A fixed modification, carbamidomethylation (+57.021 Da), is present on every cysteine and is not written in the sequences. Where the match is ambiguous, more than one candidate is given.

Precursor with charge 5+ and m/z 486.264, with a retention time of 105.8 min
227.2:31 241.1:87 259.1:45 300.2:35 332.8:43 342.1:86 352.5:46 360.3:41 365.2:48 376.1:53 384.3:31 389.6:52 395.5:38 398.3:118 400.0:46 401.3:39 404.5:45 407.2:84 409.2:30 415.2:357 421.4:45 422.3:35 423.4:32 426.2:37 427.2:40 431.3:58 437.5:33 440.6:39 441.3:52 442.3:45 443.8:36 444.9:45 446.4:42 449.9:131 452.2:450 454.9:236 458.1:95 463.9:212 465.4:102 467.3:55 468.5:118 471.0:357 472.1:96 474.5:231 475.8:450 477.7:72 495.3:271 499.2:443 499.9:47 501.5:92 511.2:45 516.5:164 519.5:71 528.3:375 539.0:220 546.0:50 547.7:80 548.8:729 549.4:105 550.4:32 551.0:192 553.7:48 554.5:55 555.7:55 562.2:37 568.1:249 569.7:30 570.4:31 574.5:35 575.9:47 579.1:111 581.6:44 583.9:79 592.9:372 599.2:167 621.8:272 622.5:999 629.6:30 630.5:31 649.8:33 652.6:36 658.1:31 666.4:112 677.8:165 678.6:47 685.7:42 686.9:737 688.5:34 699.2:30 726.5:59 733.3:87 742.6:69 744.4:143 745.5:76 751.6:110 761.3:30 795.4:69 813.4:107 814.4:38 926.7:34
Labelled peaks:
554.5,y(4)
548.8,y(9)++
622.5,y(10)++
415.2,y(10)+++
686.9,y(11)++
751.6,y(12)++
501.5,y(12)+++
568.1,y(14)+++
365.2,b(3)
813.4,b(7)
407.2,b(7)++
463.9,b(8)++
528.3,b(9)++
592.9,b(10)++
666.4,b(11)++ or y(5)-NH3
814.4,b(7) iso1
What it could be:
  NIHPTYSLEEFVNSLEK[Label:13C(6)15N(2)]PR[Label:13C(6)15N(4)]K[Label:13C(6)15N(2)] 0.99
Molecular formula: C90[13C]18H169N21[15N]8O33
Backbone bonds with an ion: 8 of 19
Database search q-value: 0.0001
Protein match: 6-phosphogluconate dehydrogenase, decarboxylating (gnd, Q931R3)
Position in protein: 49-68

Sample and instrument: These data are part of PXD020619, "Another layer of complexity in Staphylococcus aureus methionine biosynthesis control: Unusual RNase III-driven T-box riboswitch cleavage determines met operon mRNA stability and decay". The analysed material came from Staphylococcus aureus subsp. aureus str. Newman. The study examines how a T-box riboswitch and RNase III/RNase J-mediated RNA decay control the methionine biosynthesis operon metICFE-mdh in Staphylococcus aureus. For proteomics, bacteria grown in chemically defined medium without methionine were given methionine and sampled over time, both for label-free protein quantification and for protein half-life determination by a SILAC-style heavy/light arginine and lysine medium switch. Proteolysis: trypsin. Method used for fragmentation: CID. The fragment scans are low resolution (about ±0.5 m/z).